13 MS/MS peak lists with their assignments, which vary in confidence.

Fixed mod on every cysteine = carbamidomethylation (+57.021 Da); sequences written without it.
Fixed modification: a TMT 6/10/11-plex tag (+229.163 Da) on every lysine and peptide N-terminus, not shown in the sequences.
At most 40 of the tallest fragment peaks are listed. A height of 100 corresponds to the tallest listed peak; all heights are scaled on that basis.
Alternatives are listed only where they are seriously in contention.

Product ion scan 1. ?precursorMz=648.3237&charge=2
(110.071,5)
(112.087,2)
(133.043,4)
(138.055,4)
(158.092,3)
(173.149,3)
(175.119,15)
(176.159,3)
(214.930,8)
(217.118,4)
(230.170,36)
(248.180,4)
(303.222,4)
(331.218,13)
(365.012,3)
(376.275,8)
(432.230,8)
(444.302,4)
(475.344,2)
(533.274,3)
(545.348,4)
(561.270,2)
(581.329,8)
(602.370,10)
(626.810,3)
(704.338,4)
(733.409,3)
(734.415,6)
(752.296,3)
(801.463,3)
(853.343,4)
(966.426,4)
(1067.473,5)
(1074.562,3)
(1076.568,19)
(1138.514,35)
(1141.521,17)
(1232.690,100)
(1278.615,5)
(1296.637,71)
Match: TITGMCNNR - 90%
Cleavages seen: 6 of 8; Order not fixed by the main ion series: C6-N8
Fragment ions: Imm-R-NH3 at 112.087, Imm-C(cam) at 133.043, y1-NH3 at 158.092, y1 at 175.119, tag ion at 230.170, a1 at 303.222, b1 at 331.218, b2 at 444.302, b3 at 545.348, b4 at 602.370, b5 at 733.409

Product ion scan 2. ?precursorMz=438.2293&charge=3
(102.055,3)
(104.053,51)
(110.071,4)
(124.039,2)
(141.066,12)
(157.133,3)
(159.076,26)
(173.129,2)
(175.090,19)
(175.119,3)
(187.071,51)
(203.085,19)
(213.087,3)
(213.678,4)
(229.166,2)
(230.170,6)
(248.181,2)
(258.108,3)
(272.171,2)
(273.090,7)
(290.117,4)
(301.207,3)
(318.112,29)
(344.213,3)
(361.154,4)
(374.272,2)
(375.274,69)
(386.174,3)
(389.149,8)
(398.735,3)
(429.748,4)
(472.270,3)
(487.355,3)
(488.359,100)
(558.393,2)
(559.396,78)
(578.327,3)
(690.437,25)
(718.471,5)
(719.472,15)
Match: no peptide assigned

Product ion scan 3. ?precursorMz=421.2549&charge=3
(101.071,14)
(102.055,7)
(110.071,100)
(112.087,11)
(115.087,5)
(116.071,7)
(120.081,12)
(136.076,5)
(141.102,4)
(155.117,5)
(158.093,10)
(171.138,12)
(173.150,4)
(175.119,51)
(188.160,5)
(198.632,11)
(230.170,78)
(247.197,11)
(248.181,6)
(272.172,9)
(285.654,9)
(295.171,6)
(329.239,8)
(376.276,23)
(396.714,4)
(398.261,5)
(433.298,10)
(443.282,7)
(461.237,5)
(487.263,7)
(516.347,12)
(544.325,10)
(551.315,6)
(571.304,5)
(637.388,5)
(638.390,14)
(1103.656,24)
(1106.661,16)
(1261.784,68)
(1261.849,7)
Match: not identified

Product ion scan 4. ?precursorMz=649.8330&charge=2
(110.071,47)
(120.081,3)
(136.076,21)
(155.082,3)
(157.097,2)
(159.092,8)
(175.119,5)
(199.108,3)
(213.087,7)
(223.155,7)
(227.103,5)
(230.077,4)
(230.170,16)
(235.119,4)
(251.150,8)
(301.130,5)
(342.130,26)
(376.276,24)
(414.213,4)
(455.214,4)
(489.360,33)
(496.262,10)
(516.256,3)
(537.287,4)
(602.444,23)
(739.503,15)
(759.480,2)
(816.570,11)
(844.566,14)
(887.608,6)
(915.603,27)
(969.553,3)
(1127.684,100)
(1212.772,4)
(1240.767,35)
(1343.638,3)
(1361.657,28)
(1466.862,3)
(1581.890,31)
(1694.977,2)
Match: no reliable match

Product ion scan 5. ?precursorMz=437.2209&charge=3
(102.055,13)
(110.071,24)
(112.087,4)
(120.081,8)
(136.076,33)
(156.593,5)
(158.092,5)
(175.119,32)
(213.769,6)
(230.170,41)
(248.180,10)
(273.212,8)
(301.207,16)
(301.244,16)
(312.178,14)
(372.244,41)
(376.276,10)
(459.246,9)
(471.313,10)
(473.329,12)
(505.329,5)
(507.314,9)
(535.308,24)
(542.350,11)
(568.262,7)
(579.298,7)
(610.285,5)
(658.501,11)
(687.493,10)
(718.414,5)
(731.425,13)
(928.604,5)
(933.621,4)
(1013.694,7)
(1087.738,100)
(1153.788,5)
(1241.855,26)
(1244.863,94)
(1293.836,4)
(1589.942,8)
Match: no confident match

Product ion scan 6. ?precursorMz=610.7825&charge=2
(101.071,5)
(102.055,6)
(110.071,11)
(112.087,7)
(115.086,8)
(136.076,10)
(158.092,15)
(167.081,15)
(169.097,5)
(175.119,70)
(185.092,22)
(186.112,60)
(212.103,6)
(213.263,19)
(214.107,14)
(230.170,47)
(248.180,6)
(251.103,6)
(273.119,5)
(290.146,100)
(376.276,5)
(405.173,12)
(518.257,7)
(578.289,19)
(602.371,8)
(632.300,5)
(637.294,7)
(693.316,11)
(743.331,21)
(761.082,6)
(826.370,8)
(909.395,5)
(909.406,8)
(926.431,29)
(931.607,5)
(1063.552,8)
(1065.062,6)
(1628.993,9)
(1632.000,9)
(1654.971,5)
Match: no confident match

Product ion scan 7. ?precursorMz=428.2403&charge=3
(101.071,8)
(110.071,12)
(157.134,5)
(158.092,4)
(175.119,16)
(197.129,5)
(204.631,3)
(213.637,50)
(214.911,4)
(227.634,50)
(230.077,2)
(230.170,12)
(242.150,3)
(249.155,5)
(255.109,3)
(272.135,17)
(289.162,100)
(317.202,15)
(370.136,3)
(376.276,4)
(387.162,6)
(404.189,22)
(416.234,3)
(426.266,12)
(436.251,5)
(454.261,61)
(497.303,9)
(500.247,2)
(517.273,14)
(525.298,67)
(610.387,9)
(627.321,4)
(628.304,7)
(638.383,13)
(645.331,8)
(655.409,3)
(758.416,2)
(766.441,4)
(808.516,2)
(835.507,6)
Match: HSQAIVENR - 50%; something else - 50%
Fragment ions: Imm-Q at 101.071, Imm-H at 110.071, y1-NH3 at 158.092, y1 at 175.119, b2^2+ at 227.634, tag ion at 230.170, y2-NH3 at 272.135, y2 at 289.162, a2 at 426.266, b2-H2O at 436.251, b2 at 454.261, y4-NH3 at 500.247, y4 at 517.273, b5 at 766.441

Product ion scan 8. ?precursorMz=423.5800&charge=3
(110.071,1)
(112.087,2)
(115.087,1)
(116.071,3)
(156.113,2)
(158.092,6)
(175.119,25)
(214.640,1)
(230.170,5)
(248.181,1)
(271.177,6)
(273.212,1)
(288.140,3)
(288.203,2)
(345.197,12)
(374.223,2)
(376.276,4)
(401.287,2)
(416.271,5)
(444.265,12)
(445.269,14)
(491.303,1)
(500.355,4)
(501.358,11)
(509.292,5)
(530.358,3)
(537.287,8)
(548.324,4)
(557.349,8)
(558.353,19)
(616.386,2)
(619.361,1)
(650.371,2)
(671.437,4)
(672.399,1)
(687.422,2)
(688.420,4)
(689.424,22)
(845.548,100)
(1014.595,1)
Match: SGYLAGDK - 90%
Cleavages seen: 6 of 7; Order not fixed by the main ion series: S1-G2
Fragment ions: tag ion at 230.170, b2 at 374.223, y1 at 376.276, y2 at 491.303, a3 at 509.292, b3 at 537.287, y3 at 548.324, y4 at 619.361, b4 at 650.371

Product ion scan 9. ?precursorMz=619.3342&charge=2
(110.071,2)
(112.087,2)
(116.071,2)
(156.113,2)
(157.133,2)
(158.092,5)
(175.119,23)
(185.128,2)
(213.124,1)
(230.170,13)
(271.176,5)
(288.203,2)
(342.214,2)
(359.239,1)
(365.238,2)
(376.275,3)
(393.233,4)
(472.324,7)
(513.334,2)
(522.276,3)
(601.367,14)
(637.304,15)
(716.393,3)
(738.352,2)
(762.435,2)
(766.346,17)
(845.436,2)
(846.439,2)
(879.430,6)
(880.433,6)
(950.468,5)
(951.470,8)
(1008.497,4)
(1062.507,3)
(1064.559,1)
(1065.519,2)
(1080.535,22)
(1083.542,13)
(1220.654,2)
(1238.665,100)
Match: YEEEVALR - 85%; something else - 15%
Cleavages seen: 5 of 7; Order not fixed by the main ion series: E3-V5
Fragment ions: Imm-R-NH3 at 112.087, y1-NH3 at 158.092, y1 at 175.119, tag ion at 230.170, y2-NH3 at 271.176, y2 at 288.203, y3-NH3 at 342.214, y3 at 359.239, a1 at 365.238, b1 at 393.233, b2 at 522.276, y6 at 716.393, y7 at 845.436, b5 at 879.430, b5 isotope at 880.433, b6 at 950.468

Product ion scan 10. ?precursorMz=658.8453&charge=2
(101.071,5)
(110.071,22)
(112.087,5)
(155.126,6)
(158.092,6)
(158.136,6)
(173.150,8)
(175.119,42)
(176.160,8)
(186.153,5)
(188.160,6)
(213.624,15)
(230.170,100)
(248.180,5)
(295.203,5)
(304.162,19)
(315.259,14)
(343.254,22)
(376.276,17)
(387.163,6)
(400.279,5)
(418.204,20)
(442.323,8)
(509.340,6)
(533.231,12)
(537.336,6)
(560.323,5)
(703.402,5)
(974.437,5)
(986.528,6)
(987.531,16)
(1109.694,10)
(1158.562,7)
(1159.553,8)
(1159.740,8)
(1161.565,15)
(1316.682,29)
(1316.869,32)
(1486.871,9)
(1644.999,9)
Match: unassigned

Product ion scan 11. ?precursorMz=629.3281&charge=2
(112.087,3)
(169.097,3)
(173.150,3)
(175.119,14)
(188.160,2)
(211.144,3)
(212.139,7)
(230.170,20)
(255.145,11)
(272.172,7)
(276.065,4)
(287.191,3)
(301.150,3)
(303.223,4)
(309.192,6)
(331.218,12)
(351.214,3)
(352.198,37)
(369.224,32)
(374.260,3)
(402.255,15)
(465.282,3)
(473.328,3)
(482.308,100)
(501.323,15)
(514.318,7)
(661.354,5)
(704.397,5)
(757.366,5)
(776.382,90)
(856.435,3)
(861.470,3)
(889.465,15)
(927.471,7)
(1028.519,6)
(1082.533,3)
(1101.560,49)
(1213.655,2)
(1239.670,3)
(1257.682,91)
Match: no reliable match

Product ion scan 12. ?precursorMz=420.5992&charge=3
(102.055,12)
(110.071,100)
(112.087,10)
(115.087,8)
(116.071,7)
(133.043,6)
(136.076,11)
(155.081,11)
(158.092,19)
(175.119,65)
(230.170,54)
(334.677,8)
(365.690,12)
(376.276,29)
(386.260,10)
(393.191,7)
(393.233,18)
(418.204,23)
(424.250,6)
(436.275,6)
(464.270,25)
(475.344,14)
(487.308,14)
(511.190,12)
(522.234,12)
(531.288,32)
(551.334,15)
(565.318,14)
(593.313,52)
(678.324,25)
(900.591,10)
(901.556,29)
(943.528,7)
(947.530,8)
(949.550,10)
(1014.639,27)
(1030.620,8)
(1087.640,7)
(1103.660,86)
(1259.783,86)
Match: AKQDLAR - 25%; AKLENAR - 20%; GVKVENR - 15%; AKEIGQR - 10%; something else - 30%
Different peptides fit this precursor.
Fragment ions (top candidate): Imm-R-NH3 at 112.087, y1-NH3 at 158.092, y1 at 175.119, tag ion at 230.170, b4 at 901.556, b5 at 1014.639, prec at 1259.783

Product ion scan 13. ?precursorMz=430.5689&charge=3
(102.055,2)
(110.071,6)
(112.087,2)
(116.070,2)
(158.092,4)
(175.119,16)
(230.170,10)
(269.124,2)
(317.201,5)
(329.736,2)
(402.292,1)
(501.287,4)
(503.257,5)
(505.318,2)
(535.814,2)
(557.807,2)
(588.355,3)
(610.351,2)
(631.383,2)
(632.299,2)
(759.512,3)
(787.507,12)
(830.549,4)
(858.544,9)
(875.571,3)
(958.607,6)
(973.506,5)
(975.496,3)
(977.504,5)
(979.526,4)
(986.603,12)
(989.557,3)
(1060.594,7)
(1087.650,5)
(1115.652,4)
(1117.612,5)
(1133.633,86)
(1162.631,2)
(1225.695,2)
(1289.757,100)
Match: no confident match

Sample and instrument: In terms of species, the sample is from Homo sapiens. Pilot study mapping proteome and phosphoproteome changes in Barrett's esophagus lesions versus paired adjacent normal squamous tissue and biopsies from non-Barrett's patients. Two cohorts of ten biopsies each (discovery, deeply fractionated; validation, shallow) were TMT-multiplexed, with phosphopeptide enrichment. The sample was digested using trypsin. Acquired on Q Exactive HF-X. Peaks come from MaxQuant's processed lists, in which most multiply charged fragments are given as 1+.